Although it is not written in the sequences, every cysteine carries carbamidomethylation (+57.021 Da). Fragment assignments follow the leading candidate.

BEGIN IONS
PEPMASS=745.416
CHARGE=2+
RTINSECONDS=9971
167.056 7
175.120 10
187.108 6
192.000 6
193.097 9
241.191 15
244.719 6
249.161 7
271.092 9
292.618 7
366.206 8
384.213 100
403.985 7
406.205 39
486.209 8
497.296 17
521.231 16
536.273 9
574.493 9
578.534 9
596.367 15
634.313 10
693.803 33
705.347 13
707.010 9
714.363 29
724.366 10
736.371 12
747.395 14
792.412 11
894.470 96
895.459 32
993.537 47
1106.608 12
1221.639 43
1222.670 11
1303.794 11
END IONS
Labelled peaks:
y1 +R 175.120
y4 +GSS 406.205
y5 +D 521.231
y6 +L 634.313
y7 +L 747.395
y8 +F 894.470
y9 +V 993.537
y10 +L 1106.608
y11 +D 1221.639
b3 +[Acetyl]-LLD 384.213
b4 +L 497.296
b5 +V 596.367
b3-18 366.206
a2 241.191
Proposed sequence: [Acetyl]-LLDLVFLLDGSSR, probability 0.99
PTMs: acetylation on the N-terminus; Chemical formula: C68H112N16O21; Theoretical neutral mass: 1488.8188 Da; Matched intensity: 62%; Protein: von Willebrand factor (VWF, P04275); Location: 1275-1287; Neutral mass: 1488.817 Da; Residues whose order the peaks leave open: L1-L2, G10-S12

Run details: Taxonomy: Homo sapiens. The sample: material: monocyte culture supernatant (secretome); method: SDS-PAGE in-gel digest, nanoLC-MS/MS Q Exactive HCD, label-free. Proteins were proteolysed with trypsin. The technique used to fragment the peptides was HCD.